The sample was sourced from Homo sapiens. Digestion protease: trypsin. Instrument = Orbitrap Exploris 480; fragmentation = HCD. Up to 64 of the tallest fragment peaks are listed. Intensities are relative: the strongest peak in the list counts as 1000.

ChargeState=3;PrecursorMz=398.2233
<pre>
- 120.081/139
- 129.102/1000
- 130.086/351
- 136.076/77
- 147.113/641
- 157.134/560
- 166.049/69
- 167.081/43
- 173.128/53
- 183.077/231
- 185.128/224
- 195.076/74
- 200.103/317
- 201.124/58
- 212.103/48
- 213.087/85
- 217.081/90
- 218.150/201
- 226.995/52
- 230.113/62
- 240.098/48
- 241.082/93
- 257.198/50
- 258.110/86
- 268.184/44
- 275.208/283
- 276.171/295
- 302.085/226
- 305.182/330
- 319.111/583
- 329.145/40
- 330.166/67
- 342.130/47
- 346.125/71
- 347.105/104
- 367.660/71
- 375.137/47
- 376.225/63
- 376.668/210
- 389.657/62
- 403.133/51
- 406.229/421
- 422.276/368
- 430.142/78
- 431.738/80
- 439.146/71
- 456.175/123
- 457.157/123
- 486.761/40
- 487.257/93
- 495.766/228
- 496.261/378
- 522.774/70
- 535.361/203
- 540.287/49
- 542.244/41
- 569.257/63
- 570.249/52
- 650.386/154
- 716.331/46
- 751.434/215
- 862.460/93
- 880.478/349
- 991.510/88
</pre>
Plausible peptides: {"LAQETDIFKK": "99%"}
PTMs: none | Elemental formula: C54H89N13O17 | Precursor mass error: -1.6 ppm | Share of listed intensity explained: 62% | Backbone bonds with an ion: 9 of 9 | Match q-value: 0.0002 | Protein: 40S small subunit processome assembly factor 1 (FSAF1, Q8NDD1) | Protein positions: 231-240 | Precursor neutral mass: 1191.648 Da | Residues whose order the peaks leave open: none
Identified fragments: Imm-F 120.081, y1-H2O 129.102, y1-NH3 130.086, y1 147.113, a2 157.134, b2 185.128, int(AQ) 200.103, int(TD) 217.081, int(QE-CO) 230.113, int(QE-H2O) 240.098, y2-H2O 257.198, int(QE) 258.110, y4 2+ 268.184, y2 275.208, int(FK) 276.171, int(AQE) 329.145, int(TDI) 330.166, int(ETD) 346.125, y6 2+ 376.225, y3 422.276, y7-H2O 2+ 431.738, y8-H2O 2+ 495.766, y8-NH3 2+ 496.261, y4 535.361, y9 2+ 540.287, y5 650.386, y6 751.434, y7-H2O 862.460, y7 880.478, y8-NH3 991.510